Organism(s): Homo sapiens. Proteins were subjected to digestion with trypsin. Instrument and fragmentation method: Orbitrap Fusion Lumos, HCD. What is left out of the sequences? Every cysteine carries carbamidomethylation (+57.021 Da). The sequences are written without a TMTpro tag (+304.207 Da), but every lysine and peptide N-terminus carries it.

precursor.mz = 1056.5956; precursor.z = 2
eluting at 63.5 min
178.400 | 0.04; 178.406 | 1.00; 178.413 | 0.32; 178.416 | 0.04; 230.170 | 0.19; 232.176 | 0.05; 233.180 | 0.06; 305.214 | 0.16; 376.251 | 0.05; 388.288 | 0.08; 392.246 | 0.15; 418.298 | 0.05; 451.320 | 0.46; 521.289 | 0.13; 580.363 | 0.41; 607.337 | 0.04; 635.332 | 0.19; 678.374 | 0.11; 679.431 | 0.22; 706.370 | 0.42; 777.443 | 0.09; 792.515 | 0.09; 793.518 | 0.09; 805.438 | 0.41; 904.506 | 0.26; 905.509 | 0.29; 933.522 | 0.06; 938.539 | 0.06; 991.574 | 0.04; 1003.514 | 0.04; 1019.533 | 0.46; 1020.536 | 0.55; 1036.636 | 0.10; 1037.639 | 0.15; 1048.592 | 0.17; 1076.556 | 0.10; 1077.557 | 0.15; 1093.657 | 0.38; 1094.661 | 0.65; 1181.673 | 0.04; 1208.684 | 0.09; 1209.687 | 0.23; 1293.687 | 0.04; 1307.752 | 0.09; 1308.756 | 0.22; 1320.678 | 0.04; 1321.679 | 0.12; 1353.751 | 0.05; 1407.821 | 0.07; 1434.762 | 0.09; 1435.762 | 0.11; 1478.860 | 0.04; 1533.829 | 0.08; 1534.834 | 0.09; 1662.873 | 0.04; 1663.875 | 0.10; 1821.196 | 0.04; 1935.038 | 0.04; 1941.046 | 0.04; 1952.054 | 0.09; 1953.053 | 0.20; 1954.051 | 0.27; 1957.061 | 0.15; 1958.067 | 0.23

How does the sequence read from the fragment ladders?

The precursor's neutral mass is 2111.177 Da, given m/z 1056.5956 and charge 2+.

Start at 19.018 (water plus a proton) and follow the y series from the C-terminus:
y1 451.320: +432.302 = K(+304.21)
y2 580.363: +129.043 = E
y3 679.431: +99.068 = V
y4 792.515: +113.084 = L/I
y6 1036.636: +244.121 = a mass that would fit F + P, or L/I + M
y7 1093.657: +57.021 = G
y8 1208.684: +115.027 = D
y9 1307.752: +99.068 = V
Delta mass, final y ion to intact peptide (MH+): 804.43 = an unresolved gap

b ladder, read from the N-terminal end, beginning with a proton (1.007):
b1 392.246: +391.239 = S with the terminal +304.21
b2 521.289: +129.043 = E
b3 635.332: +114.043 = N
b4 706.370: +71.038 = A
b5 805.438: +99.068 = V
b6 904.506: +99.068 = V
b7 1019.533: +115.027 = D
b8 1076.556: +57.023 = G
b10 1320.678: +244.122 = a mass that would fit F + P, or L/I + M

Combined: SENAVVDG[244.122]LVEK. These steps give only the mass of each gap. Any L could be I.

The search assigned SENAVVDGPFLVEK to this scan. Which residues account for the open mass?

PF accounts for the 244.122 gap (calc. 244.121).
Peptide mass: 2111.176 Da (calculated).

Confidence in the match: 99%
Assignments: tag ion (305.214); b1 (392.246); y1 (451.320); b2 (521.289); y2 (580.363); a3 (607.337); b3 (635.332); a4 (678.374); y3 (679.431); b4 (706.370); a5 (777.443); y4 (792.515); b5 (805.438); b6 (904.506); b6 isotope (905.509); b7 (1019.533); b7 isotope (1020.536); y6 (1036.636); b8 (1076.556); y7 (1093.657); y8 (1208.684); y9 (1307.752); b10 (1320.678)